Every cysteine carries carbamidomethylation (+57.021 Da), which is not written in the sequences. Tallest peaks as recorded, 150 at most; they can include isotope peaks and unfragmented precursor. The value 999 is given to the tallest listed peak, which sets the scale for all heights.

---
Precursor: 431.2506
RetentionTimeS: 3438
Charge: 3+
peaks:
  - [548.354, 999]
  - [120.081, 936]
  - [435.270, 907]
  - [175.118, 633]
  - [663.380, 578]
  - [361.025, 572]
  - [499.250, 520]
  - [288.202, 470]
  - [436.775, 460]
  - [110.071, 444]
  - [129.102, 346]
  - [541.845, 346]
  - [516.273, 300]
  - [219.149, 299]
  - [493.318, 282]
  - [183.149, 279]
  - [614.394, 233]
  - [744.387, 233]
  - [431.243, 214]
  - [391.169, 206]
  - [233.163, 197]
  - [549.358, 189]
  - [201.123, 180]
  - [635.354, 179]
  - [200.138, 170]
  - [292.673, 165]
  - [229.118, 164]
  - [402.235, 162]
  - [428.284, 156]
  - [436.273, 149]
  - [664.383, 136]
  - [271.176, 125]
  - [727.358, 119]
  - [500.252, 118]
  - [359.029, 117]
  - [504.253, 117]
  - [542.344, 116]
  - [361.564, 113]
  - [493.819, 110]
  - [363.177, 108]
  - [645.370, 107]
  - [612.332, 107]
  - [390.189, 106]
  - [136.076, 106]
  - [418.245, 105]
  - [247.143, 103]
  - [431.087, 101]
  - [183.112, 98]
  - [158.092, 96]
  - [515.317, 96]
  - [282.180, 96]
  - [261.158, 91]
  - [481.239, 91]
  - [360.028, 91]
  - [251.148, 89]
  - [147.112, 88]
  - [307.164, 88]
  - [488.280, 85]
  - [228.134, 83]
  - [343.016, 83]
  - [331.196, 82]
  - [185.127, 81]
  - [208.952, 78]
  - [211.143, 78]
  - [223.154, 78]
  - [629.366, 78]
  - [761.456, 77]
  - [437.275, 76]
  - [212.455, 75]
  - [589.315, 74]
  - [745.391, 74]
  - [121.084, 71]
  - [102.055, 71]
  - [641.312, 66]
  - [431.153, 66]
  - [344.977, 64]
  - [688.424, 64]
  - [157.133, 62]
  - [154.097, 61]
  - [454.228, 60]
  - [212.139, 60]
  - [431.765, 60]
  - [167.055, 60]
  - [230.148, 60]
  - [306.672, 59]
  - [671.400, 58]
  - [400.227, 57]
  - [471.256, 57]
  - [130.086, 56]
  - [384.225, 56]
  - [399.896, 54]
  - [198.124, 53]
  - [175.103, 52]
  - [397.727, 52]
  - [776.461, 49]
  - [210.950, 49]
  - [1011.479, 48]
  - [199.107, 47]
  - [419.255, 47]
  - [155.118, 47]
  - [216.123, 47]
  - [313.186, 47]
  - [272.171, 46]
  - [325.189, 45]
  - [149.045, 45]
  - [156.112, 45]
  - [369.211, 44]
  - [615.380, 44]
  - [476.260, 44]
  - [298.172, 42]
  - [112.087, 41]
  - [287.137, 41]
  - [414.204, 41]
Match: KTTANLDLFLR
Conf.: confident
Not ruled out: none in contention
Mass error: +0.3 ppm | Share of listed intensity explained: 53% | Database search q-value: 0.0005 | Order not shown by the fragments: K1-T2
What each peak is: 112.087 (imm. R-NH3) | 120.081 (imm. F) | 121.084 (imm. F isotope) | 158.092 (y_1-NH3) | 175.118 (y_1) | 200.138 (int(NL-CO)) | 201.123 (int(LD-CO)) | 212.139 (b_2-H2O) | 228.134 (int(NL)) | 229.118 (int(LD)) | 230.148 (b_2) | 233.163 (int(LF-CO)) | 261.158 (int(LF)) | 271.176 (y_2-NH3) | 287.137 (int(TAN)) | 288.202 (y_2) | 306.672 (b_6-NH3 2+) | 313.186 (b_3-H2O) | 331.196 (b_3) | 384.225 (b_4-H2O) | 402.235 (b_4) | 414.204 (int(ANLD)) | 418.245 (y_3-NH3) | 419.255 (y_3-NH3 isotope) | 431.243 (precursor 3+) | 435.270 (y_3) | 436.273 (y_3 isotope) | 437.275 (y_3 2nd isotope) | 488.280 (a_5) | 499.250 (b_5-NH3) | 500.252 (b_5-NH3 isotope) | 516.273 (b_5) | 548.354 (y_4) | 549.358 (y_4 isotope) | 612.332 (b_6-NH3) | 629.366 (b_6) | 645.370 (y_5-H2O) | 663.380 (y_5) | 664.383 (y_5 isotope) | 727.358 (b_7-NH3) | 744.387 (b_7) | 745.391 (b_7 isotope) | 776.461 (y_6)

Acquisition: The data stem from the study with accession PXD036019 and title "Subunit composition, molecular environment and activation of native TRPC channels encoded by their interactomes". Organisms in this study: Mus musculus and Rattus norvegicus. The sample: material: brain plasma membrane-enriched fraction; genotype: TRPC1 knockout; treatment: affinity purification with anti-TRPC1 antibodies (1A+1B); extract: solubilised in ComplexioLyte CL-91. Protease used: trypsin.